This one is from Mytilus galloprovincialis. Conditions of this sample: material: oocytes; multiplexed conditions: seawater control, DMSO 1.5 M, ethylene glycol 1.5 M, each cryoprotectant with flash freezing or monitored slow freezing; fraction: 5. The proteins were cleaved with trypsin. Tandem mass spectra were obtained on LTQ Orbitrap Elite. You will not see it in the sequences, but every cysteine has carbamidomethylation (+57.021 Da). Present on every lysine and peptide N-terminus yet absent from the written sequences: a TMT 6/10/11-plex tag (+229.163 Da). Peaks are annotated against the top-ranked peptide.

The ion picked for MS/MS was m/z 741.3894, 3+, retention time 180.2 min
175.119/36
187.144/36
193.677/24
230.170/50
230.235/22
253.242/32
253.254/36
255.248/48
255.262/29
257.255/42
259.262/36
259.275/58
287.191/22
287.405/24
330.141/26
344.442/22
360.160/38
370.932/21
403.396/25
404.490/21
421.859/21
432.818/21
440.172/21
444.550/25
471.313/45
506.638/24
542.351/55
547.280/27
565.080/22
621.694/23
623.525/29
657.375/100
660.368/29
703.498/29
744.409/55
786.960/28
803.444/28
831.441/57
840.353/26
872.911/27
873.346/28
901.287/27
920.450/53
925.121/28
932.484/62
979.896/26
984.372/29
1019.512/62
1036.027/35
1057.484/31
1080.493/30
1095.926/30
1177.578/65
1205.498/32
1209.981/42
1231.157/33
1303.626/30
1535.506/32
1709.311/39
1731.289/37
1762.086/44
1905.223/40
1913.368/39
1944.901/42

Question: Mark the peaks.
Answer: 657.38 is b5 | 1177.58 is y11 | 932.48 is b8 | 1019.51 is y9 | 831.44 is b7 | 542.35 is b4 | 744.41 is b6 | 920.45 is y8 | 230.17 is intact tag | 471.31 is b3 | 360.16 is int. VME | 175.12 is y1 | 660.37 is y6 | 803.44 is a7 | 547.28 is y5 | 330.14 is y3-17 | 287.19 is b1

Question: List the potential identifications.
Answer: {"GLAADSSTISAVMELTVGDR": "confident"}

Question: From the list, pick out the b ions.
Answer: b1, b3, b4, b5, b6, b7 and b8.

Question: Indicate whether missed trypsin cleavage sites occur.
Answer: No.

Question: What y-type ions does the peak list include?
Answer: y1, y5, y6, y8, y9 and y11.

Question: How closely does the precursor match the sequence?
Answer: The m/z should be 741.3894 in theory, so the error is 0.0 ppm.